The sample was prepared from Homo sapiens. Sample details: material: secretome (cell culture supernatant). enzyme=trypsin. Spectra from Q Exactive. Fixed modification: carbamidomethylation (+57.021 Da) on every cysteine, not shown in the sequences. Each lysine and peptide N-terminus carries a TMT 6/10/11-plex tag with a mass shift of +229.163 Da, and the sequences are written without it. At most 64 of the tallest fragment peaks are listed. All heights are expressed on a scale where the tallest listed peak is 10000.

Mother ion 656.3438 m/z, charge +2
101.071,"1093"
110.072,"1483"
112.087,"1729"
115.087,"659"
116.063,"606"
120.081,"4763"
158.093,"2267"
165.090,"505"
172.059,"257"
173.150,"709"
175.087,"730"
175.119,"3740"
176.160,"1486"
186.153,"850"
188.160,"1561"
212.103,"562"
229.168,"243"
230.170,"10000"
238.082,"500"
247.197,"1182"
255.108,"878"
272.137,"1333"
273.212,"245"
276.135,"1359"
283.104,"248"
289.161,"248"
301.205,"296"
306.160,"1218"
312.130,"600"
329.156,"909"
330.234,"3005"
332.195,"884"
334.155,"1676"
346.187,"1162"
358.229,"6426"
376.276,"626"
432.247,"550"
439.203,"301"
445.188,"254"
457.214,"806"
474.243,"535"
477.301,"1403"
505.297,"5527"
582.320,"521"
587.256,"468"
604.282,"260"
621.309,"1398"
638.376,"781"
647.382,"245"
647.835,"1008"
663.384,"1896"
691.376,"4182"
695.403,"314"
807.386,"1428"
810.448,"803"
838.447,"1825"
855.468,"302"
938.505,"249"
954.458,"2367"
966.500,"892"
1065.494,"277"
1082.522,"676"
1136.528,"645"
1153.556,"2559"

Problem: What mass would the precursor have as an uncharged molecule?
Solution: A neutral mass of 1310.673 Da follows from (m/z − 1.00728) × 2.

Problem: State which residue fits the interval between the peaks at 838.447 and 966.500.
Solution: They sit 128.053 apart, and that matches glutamine (Q) (residue mass 128.059).

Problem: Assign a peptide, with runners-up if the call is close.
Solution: QFWFQGNR
Confidence: high
Other possibilities: none

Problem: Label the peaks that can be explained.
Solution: 175.119 y1, 289.161 y2, 346.187 y3, 474.243 y4, 621.309 y5, 807.386 y6, 954.458 y7, 358.229 b1, 505.297 b2, 691.376 b3, 838.447 b4, 966.500 b5, 158.093 y1-NH3, 272.137 y2-NH3, 329.156 y3-NH3, 457.214 y4-NH3, 604.282 y5-NH3, 330.234 a1, 477.301 a2, 663.384 a3, 810.448 a4, 938.505 a5, 647.835 p-NH3^2, 276.135 int FQ, 306.160 int FW-CO, 334.155 int FW, 101.071 imm Q, 112.087 imm R-NH3, 120.081 imm F, 230.170 tag ion

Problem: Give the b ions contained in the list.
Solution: b1, b2, b3, b4 and b5.

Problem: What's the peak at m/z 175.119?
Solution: The peak at m/z 175.119 is y1: the last residue (R), charge 1+.

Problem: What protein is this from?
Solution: Alpha-ketoglutarate-dependent dioxygenase FTO (FTO, Q9C0B1), residues 381 to 388.

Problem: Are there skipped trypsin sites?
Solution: No missed cleavages.